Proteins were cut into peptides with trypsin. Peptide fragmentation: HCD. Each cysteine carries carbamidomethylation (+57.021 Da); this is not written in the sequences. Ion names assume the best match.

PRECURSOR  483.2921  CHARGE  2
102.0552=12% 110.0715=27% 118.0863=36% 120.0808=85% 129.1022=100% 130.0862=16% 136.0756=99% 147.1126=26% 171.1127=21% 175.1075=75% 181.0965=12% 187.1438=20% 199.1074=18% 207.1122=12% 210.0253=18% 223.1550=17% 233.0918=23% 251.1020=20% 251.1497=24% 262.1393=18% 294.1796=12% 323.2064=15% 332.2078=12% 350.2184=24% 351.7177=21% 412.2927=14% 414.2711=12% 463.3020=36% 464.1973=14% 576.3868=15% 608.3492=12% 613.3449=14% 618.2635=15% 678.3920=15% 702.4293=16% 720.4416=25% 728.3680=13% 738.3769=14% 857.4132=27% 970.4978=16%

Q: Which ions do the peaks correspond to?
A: y2 = 175.1075 | b4 = 463.3020 | y1 = 118.0863 | imm H = 110.0715 | b7 = 720.4416 | b3 = 350.2184 | b2 = 251.1497 | b7-H2O^2 = 351.7177 | a2 = 223.1550 | b7-H2O = 702.4293 | b5 = 576.3868 | b6-H2O^2 = 323.2064

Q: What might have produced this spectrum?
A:
1. HIVIISGAGV: 0.99

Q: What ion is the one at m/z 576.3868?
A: The ion observed at m/z 576.3868 is b5. It represents the first 5 residues (HIVII), charge 1+.